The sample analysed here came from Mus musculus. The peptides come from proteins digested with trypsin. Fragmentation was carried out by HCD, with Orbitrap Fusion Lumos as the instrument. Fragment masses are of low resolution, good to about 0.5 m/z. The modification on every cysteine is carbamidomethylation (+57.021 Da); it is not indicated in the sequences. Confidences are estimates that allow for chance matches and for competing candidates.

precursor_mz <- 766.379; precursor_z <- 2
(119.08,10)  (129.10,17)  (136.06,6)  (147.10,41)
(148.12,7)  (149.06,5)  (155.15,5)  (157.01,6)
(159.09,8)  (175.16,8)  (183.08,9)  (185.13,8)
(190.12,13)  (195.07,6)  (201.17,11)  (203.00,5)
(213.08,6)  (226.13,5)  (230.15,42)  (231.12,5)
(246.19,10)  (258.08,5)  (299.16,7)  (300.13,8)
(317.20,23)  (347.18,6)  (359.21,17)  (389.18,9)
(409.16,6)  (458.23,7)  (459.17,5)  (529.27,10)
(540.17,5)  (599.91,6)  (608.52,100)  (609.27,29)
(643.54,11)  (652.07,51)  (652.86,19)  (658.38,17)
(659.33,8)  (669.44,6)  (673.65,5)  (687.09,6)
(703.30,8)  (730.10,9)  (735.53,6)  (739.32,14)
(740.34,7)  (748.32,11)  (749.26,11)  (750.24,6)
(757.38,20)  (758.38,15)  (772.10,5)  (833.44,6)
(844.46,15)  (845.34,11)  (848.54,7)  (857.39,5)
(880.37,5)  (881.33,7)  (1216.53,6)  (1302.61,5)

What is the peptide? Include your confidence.
TQSPGGCSVEAVLAR [high, 99%]

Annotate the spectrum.
y1-H2O	157.01
y1	175.16
b2-NH3	213.08
b2	230.15
y2	246.19
b3-H2O	299.16
b3-NH3	300.13
b3	317.20
y3	359.21
y4	458.23
y5	529.27
y12 2+	608.52
y13 2+	652.07
y6	658.38
y6 iso1	659.33
y8	844.46
b9-NH3	857.39
y13	1302.61

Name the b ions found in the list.
b2 and b3.